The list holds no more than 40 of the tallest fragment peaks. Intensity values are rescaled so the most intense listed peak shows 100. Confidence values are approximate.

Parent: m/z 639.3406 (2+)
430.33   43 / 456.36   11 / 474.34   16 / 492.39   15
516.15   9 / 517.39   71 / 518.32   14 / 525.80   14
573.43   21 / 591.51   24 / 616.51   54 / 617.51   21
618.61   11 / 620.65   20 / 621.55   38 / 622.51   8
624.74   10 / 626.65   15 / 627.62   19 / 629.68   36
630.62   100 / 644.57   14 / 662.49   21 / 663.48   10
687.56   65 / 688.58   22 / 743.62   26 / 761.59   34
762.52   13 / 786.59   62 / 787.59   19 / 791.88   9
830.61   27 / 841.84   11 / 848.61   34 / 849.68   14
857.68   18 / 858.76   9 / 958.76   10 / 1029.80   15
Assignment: FTATAVAVSPDAK (0.99)
PTMs: none
Monoisotopic mass: 1276.6663 Da
Matched intensity: 79%
Cleavages seen: 8 of 12
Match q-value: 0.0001
Measured neutral mass: 1276.667 Da
Order taken from the database: F1-T2, P10-K13
What each peak is: 430.33 (y4), 474.34 (b5-H2O), 492.39 (b5), 517.39 (y5), 518.32 (y5 13C), 573.43 (b6-H2O), 591.51 (b6), 616.51 (y6), 617.51 (y6 13C), 630.62 (parent-H2O 2+), 644.57 (b7-H2O), 662.49 (b7), 663.48 (b7 13C), 687.56 (y7), 688.58 (y7 13C), 743.62 (b8-H2O), 761.59 (b8), 762.52 (b8 13C), 786.59 (y8), 787.59 (y8 13C), 830.61 (b9-H2O), 848.61 (b9), 849.68 (b9 13C), 857.68 (y9), 858.76 (y9 13C), 958.76 (y10), 1029.80 (y11)

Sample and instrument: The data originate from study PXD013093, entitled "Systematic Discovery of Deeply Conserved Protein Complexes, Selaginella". Organism: Selaginella moellendorffii. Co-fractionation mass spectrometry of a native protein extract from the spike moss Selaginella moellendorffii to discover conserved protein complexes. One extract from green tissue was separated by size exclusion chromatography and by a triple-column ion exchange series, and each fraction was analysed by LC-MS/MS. Conditions of this sample: run type: fraction series; material: green tissue; extract: native protein extract, size exclusion chromatography; fraction: SEC fraction 26. Proteolytic enzyme: trypsin. Measurements were performed with Orbitrap Fusion Lumos as the instrument. Fragment masses are of low resolution, good to about 0.5 m/z.